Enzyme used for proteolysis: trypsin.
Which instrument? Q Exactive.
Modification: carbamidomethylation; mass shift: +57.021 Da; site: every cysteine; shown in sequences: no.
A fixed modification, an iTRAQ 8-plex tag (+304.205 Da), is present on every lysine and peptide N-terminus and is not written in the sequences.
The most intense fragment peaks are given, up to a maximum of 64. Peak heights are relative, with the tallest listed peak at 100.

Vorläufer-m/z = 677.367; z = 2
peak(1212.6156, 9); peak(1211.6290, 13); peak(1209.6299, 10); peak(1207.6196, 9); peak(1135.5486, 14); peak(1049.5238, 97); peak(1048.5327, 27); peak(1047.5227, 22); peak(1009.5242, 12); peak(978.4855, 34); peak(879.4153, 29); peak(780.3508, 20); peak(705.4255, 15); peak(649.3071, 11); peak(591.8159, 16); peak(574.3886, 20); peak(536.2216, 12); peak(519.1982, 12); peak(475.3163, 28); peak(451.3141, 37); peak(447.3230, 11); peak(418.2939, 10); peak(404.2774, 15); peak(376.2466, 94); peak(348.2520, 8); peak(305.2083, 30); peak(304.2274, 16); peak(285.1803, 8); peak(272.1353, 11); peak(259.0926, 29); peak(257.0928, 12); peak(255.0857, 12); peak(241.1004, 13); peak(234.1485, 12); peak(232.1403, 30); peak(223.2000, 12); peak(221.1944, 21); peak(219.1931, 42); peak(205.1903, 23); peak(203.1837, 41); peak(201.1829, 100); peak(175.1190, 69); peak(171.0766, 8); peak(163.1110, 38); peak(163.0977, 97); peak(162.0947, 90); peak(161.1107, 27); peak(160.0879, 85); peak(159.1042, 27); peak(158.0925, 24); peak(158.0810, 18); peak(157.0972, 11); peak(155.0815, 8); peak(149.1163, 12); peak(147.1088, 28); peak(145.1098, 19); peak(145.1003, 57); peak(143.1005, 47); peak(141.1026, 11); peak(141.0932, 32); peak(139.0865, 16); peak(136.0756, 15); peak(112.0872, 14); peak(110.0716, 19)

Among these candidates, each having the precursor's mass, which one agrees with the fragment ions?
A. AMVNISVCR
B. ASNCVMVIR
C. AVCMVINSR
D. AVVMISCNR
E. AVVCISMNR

D
Tally of matched b and y ions: 3 for A, 3 for B, 5 for C, 10 for D and 7 for E.

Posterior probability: 99%
Annotated peaks:
y1	175.1190
y4	536.2216
y5	649.3071
y6	780.3508
y7	879.4153
y8	978.4855
b1	376.2466
b2	475.3163
b3	574.3886
b4	705.4255
y1-NH3	158.0925
y2-NH3	272.1353
y4-NH3	519.1982
a1	348.2520
a2	447.3230
R-NH3 immonium	112.0872